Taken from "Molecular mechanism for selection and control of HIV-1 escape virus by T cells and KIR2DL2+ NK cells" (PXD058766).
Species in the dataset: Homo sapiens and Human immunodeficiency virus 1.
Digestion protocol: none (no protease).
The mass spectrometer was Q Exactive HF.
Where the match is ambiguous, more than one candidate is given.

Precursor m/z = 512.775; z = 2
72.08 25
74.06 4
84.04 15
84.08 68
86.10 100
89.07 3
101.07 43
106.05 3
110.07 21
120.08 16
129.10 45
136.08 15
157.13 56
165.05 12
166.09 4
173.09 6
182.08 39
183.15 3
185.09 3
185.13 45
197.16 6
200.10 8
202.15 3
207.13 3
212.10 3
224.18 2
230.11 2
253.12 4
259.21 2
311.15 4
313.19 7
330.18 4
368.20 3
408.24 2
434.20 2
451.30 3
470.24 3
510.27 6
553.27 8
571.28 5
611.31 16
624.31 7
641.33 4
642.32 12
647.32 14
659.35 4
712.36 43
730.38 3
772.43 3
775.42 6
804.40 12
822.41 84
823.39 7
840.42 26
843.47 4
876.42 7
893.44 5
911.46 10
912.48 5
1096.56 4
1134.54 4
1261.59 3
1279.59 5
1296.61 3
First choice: LAQTTRTAY (0.99)
PTMs: none
Formula: C44H73N13O15
Matched intensity: 62%
Cleavages seen: 7 of 8
Measured neutral mass: 1023.535 Da
Residues whose order the peaks leave open: R6-T7
Assigned peaks:
ion	m/z
imm. L/I	86.10
y7-H2O	822.41
a2	157.13
b2	185.13
imm. Q	101.07
y6	712.36
y1	182.08
y7	840.42
y5	611.31
imm. Q-NH3	84.04
imm. Y	136.08
y8	911.46
AQ internal	200.10
y7-NH3	823.39
b3	313.19
TA internal	173.09
y4	510.27
y8-H2O	893.44
imm. T	74.06
y2	253.12
b8	843.47
QT-H2O internal	212.10
b7	772.43
QT internal	230.11